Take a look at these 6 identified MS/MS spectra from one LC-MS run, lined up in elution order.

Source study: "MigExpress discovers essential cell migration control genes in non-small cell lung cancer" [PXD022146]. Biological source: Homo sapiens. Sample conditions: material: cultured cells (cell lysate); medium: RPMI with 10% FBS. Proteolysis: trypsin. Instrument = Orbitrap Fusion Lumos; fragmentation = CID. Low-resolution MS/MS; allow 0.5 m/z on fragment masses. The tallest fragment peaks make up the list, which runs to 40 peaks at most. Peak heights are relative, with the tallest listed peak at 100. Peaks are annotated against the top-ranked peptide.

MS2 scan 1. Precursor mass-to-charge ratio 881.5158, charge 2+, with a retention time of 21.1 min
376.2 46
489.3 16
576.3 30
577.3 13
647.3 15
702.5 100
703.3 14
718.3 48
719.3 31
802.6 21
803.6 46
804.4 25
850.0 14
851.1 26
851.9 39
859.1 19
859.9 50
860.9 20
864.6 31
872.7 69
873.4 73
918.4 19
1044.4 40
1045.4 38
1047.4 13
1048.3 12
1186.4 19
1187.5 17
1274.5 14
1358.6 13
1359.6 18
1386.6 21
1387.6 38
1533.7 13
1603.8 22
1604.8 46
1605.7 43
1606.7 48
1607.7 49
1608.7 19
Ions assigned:
376.2 → y1
489.3 → y2
576.3 → y3
647.3 → y4
718.3 → y5
918.4 → y7
1047.4 → y8
702.5 → y11 2+
1044.4 → b7
1186.4 → b9
1386.6 → b11
1358.6 → a11
872.7 → precursor-H2O 2+
873.4 → precursor-NH3 2+
577.3 → y3 isotope
1187.5 → b9 isotope
Top candidate: (tmt)-ETVREAEAASIK(tmt) (0.99)
Calculated monoisotopic mass: 1761.0038 Da | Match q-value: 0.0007 | Organism: Homo sapiens

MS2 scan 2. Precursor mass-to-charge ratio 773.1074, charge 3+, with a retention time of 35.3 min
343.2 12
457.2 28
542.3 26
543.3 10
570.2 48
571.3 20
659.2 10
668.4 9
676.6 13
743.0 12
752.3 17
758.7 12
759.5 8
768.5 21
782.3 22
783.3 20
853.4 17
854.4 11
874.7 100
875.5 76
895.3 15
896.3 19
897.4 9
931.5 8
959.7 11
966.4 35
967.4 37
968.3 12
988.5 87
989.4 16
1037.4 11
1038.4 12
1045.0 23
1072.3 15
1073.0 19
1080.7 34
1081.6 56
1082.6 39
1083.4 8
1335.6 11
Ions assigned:
659.2 → y5
676.6 → y12 2+
768.5 → y14 2+
874.7 → y16 2+
959.7 → y18 2+
988.5 → y19 2+
343.2 → b1
457.2 → b3
570.2 → b4
782.3 → b6
853.4 → b7
966.4 → b8
752.3 → b14 2+
1072.3 → b19 2+
895.3 → y7-NH3
1037.4 → y9-NH3
743.0 → b14-H2O 2+
542.3 → a4
571.3 → b4 isotope
854.4 → b7 isotope
Top candidate: (tmt)-LGGIPDALPTVAAPRPVC(cam)QR (0.90)
Calculated monoisotopic mass: 2316.2939 Da | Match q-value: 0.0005 | Organism: Homo sapiens

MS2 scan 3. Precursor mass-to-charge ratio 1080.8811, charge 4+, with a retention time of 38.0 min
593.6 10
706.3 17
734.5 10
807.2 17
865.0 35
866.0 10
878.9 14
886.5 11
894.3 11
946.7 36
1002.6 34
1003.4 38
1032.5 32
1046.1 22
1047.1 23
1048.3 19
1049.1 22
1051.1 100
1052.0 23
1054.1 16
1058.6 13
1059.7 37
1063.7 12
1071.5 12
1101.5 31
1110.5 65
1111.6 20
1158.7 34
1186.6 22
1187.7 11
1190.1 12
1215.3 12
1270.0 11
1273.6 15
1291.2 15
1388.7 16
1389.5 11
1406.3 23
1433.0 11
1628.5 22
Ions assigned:
1032.5 → y5
1186.6 → y7
1273.6 → y8
1002.6 → y16 2+
1051.1 → y17 2+
1158.7 → y19 2+
1215.3 → y20 2+
946.7 → b12 2+
1003.4 → b13 2+
1110.5 → b15 2+
886.5 → y4-NH3
1071.5 → y6-H2O
865.0 → b11 2+ or y21 3+
Top candidate: (tmt)-IAPTK(tmt)NEQQLFYISQPGSSVVTSLSPGEAVK(tmt)K(tmt) (0.90)
Calculated monoisotopic mass: 4319.4552 Da | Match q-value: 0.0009 | Organism: Homo sapiens

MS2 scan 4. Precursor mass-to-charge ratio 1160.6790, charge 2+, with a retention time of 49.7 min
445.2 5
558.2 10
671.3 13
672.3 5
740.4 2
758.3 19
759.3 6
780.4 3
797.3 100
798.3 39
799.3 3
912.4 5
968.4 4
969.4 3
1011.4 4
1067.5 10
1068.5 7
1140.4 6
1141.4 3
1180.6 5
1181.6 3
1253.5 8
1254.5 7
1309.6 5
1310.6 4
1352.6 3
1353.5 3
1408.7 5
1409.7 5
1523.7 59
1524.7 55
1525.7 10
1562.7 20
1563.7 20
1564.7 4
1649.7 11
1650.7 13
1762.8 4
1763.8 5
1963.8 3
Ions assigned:
758.3 → y4
968.4 → y6
1067.5 → y7
1180.6 → y8
797.3 → y12 2+
1140.4 → b8
1253.5 → b9
1352.6 → b10
1562.7 → b12
912.4 → a6
759.3 → y4 isotope
969.4 → y6 isotope
1068.5 → y7 isotope
1141.4 → b8 isotope
1181.6 → y8 isotope
1254.5 → b9 isotope
1353.5 → b10 isotope
1563.7 → b12 isotope
Top candidate: (tmt)-QIQELVEAIVLPMNHK(tmt) (0.90)
Calculated monoisotopic mass: 2319.3390 Da | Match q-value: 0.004 | Organism: Homo sapiens

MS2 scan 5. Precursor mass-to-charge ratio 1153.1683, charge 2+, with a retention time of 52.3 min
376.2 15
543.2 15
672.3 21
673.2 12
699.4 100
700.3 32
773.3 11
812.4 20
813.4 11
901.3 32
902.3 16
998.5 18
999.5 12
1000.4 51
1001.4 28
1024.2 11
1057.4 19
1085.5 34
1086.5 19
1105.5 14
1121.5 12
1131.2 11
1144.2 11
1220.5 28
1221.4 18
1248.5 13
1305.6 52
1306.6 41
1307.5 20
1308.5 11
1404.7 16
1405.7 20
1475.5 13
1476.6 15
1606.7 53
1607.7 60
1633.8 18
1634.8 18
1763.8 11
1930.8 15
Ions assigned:
376.2 → y1
699.4 → y4
812.4 → y5
998.5 → y6
1085.5 → y7
1248.5 → y8
1305.6 → y9
1404.7 → y10
1633.8 → y12
543.2 → b3
672.3 → b4
773.3 → b5
901.3 → b6
1000.4 → b7
1057.4 → b8
1220.5 → b9
1606.7 → b12
1475.5 → b11-H2O
1476.6 → b11-NH3
1144.2 → precursor-H2O 2+
673.2 → b4 isotope
700.3 → y4 isotope
813.4 → y5 isotope
902.3 → b6 isotope
999.5 → y6 isotope
1001.4 → b7 isotope
1086.5 → y7 isotope
1221.4 → b9 isotope
1306.6 → y9 isotope
1607.7 → b12 isotope
1634.8 → y12 isotope
Top candidate: (tmt)-DVVETQVGYSWLPLLK(tmt) (0.99)
Calculated monoisotopic mass: 2304.3135 Da | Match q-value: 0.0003 | Organism: Homo sapiens

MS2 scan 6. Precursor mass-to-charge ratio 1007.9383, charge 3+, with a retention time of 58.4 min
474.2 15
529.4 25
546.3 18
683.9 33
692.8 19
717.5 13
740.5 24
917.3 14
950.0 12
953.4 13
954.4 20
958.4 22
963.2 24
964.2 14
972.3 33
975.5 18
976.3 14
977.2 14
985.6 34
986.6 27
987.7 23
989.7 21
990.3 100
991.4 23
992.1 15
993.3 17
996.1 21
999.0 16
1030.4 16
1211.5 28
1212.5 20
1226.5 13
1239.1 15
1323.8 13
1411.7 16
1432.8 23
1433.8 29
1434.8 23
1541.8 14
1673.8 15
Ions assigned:
953.4 → y4
1211.5 → y7
1411.7 → y9
1239.1 → y19 2+
546.3 → b4
958.4 → b8
692.8 → b12 2+
1323.8 → b22 2+
683.9 → b12-H2O 2+
740.5 → b13-H2O 2+
1212.5 → y7 isotope
Top candidate: (tmt)-ASASPSLDVLITLLSLGSNGYK(tmt)K(tmt) (0.90)
Calculated monoisotopic mass: 3020.7730 Da | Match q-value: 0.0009 | Organism: Homo sapiens